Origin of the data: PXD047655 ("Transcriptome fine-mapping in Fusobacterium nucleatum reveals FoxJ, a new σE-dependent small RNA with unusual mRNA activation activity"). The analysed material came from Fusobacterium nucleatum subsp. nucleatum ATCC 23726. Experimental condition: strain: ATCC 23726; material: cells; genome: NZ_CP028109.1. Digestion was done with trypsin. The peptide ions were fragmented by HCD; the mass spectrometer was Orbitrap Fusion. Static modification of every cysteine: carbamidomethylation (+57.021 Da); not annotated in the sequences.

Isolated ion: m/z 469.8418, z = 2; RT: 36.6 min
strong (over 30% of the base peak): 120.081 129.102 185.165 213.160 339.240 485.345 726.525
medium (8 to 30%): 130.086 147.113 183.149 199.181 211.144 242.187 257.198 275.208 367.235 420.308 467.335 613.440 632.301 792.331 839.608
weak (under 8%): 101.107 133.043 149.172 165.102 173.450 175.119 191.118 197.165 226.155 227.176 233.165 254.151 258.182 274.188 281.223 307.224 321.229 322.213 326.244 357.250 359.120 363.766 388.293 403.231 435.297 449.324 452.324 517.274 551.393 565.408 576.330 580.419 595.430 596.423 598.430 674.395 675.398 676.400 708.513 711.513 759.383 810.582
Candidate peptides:
#1 VLLKPIKK: 0.99
Intensity explained: 77%; Backbone bonds with an ion: 7 of 7; From protein: Co-chaperonin GroES (groES, Q8R5X6); Protein positions: 10-17; Protein's organism: Fusobacterium nucleatum; Observed mass: 937.669 Da; Residues the ladder does not order: none
Interpreted peaks:
y1: 147.113
y2: 275.208
y3: 388.293
y4: 485.345
y5: 613.440
y5(2+): 307.224
y6: 726.525
y6(2+): 363.766
y7: 839.608
y7(2+): 420.308
b2: 213.160
b3: 326.244
b5: 551.393
y1-H2O: 129.102
y1-NH3: 130.086
y2-H2O: 257.198
y2-NH3: 258.182
y4-H2O: 467.335
a2: 185.165
PI-CO internal: 183.149
LL-CO internal: 199.181
PI internal: 211.144
KP internal: 226.155
LL internal: 227.176
LK internal: 242.187
LKP internal: 339.240
LLKP internal: 452.324
Imm-K: 101.107
Likely co-fragmented peptide: FCDNEVR [z=2] - y1 175.119, y2 274.188, y3 403.231, y4 517.274, y5 632.301, y6 792.331